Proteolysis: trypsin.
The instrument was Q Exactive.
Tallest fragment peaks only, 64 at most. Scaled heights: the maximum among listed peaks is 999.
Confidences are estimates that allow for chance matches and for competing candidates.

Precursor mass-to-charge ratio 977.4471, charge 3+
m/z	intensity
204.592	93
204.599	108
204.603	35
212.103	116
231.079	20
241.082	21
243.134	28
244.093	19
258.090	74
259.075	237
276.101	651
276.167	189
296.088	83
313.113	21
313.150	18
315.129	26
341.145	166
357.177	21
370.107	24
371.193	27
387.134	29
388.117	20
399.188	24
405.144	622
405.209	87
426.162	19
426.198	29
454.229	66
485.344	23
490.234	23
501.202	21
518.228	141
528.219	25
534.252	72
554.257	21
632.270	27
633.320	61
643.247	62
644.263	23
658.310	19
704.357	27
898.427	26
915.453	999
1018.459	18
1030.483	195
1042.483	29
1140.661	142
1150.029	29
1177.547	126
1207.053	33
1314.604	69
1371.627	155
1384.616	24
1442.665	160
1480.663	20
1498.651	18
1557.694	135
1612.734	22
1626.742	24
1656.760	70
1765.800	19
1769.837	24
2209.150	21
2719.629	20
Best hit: M(+15.99)QELNSQAQDLVDAGHFDPNAVEETR (99%)
Calculated mass: 2929.3148 Da
Precursor error: +1.6 ppm
Intensity explained: 83%
What each peak is:
mz,ion
212.103,b2-CH4SO+
243.134,int EL
244.093,int QD
258.090,b2-H2O+
259.075,b2-NH3+
276.101,b2+
276.167,y2+
315.129,int AQD
341.145,b3-CH4SO+
357.177,int ELN
371.193,int QEL
387.134,b3-H2O+
388.117,b3-NH3+
405.144,b3+
405.209,y3+
454.229,b4-CH4SO+
490.234,a4+
501.202,b4-NH3+
518.228,b4+
534.252,y4+
632.270,b5+
633.320,y5+
704.357,y6+
898.427,y8-NH3+
915.453,y8+
1030.483,y9+
1042.483,y19++
1150.029,y21++
1177.547,y10+
1207.053,y22++
1314.604,y11+
1371.627,y12+
1442.665,y13+
1557.694,y14+
1656.760,y15+
1769.837,y16+